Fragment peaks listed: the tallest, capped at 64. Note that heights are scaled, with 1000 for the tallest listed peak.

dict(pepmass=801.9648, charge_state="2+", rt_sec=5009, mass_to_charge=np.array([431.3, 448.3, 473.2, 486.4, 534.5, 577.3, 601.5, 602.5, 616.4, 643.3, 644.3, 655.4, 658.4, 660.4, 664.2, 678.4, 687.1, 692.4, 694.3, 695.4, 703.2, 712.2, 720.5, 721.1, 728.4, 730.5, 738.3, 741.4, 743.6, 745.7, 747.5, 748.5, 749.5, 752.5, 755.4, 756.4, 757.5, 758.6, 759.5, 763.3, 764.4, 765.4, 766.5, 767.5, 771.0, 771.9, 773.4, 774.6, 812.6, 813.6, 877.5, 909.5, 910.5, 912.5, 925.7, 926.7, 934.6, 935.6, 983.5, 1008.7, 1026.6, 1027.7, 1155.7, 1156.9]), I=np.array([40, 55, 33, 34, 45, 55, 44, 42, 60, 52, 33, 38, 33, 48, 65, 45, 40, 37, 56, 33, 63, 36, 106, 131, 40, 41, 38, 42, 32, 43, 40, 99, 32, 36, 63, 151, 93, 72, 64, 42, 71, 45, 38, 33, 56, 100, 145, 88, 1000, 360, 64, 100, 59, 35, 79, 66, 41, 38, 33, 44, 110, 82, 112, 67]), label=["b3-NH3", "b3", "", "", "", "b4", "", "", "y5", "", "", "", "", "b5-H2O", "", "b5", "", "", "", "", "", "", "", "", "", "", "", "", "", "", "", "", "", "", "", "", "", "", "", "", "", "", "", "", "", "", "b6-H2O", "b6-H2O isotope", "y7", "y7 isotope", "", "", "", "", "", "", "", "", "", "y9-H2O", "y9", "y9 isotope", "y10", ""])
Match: LYK[Carbamyl]ETIPVTQLVR 0.80; or [Carbamyl]-LYKETIPVTQLVR 0.05
Positional isomers that this scan does not fully resolve.
Precursor neutral mass: 1601.915 Da

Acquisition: The study's record names Triticum aestivum and [Pennisetum] glaucum subsp. monodii. For digestion, trypsin was used. Measured on LTQ Orbitrap Elite (CID). Low-resolution MS/MS; allow 0.5 m/z on fragment masses.